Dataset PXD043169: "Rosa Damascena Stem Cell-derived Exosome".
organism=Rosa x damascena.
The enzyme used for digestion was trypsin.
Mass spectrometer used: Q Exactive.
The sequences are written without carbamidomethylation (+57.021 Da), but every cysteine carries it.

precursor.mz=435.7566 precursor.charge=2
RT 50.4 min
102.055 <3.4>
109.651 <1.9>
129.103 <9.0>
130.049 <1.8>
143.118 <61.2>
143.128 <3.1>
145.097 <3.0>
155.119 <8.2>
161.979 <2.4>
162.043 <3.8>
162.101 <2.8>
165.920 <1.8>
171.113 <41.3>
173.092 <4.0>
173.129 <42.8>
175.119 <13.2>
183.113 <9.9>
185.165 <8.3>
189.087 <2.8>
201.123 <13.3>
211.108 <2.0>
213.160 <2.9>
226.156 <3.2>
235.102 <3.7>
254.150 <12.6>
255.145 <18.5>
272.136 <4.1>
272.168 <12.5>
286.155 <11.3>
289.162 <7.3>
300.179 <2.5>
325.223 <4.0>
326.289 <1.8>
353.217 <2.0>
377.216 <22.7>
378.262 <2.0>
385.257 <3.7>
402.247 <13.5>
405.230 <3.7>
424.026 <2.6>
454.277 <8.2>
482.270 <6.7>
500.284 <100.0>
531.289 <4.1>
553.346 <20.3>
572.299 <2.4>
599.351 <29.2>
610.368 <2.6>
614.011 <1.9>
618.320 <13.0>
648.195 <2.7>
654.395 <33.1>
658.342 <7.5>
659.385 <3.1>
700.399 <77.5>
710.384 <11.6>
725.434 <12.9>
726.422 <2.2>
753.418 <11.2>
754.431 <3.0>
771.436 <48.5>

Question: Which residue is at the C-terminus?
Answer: Arginine [R].

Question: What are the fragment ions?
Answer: y1 +R (175.119) | y3 +IP (385.257) | y4 +D (500.284) | y6 +SI (700.399) | y7 +A (771.436) | b2 +VA (171.113) | y2-NH3 (255.145) | y4-H2O (482.270) | y7-H2O²⁺ (377.216) | b4-H2O (353.217) | a2 (143.118) | int SI-CO (173.129) | int SI-H2O (183.113) | int SI (201.123)

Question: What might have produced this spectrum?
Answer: VASIDIPR
Conf.: confident
Close rivals: none close

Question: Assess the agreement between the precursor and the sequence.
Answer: The computed m/z is 435.7558; the error is therefore +1.8 ppm.

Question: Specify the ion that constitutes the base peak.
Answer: Assignment for m/z 500.284: y4, i.e. the last 4 residues (DIPR), charge 1+.